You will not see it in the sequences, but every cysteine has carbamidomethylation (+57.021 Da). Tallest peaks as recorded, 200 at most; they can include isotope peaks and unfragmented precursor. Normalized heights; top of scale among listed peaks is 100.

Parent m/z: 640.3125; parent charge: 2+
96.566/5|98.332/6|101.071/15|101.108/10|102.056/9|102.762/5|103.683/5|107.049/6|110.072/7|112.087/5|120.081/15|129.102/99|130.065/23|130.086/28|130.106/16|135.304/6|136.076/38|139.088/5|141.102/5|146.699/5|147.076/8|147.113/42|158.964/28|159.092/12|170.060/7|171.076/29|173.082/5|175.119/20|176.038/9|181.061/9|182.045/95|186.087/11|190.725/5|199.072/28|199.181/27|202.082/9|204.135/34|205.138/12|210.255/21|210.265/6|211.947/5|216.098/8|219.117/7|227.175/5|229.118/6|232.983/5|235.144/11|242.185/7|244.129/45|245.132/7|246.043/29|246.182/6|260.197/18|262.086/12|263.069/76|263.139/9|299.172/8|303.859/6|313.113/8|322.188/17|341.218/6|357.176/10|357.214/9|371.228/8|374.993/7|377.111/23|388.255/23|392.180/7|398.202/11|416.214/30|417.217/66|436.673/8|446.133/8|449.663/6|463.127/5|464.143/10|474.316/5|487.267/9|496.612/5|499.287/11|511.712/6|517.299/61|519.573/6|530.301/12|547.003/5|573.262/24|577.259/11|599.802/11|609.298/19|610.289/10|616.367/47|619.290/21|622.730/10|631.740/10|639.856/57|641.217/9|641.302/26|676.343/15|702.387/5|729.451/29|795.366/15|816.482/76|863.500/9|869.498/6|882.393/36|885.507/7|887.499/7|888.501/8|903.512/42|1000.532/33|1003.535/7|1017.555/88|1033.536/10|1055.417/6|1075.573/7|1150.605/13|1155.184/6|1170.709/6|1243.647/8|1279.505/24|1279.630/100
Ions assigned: y1 = 147.113 | y2 = 260.197 | y3 = 388.255 | y4 = 517.299 | y5 = 616.367 | y6 = 729.451 | y7 = 816.482 | y8 = 903.512 | y9 = 1017.555 | b2 = 263.069 | b3 = 377.111 | b4 = 464.143 | y1-H2O = 129.102 | y1-NH3 = 130.086 | y2-H2O = 242.185 | y3-NH3 = 371.228 | y4-H2O = 499.287 | y8-H2O = 885.507 | y9-NH3 = 1000.532 | b2-CH4SO = 199.072 | b3-CH4SO = 313.113 | b4-H2O = 446.133 | int(VEQ) = 357.176 | immonium Q = 101.071 | immonium K = 101.108 | immonium E = 102.056 | y1-H2O isotope = 130.106
Match: DM[Oxidation]NSSLVEQIK
Estimated probability: 99%
Other candidates: none in contention
Mods: oxidation on M2
Intensity explained: 38%
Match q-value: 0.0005

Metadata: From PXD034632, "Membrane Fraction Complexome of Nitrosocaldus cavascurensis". Sample origin: Candidatus Nitrosocaldus cavascurensis. The sample: material: cell membrane fraction; medium: freshwater medium with 1 mM ammonium chloride and 1 mM pyruvate; setting: bioreactor batch culture at 68 °C, pH 7.0; extract: n-dodecyl-beta-D-maltoside solubilized membrane proteins, blue-native PAGE gel bands. Enzyme: trypsin. The mass spectrometer was Q Exactive HF. Fragments with a clear isotope pattern were recalculated as singly charged ions.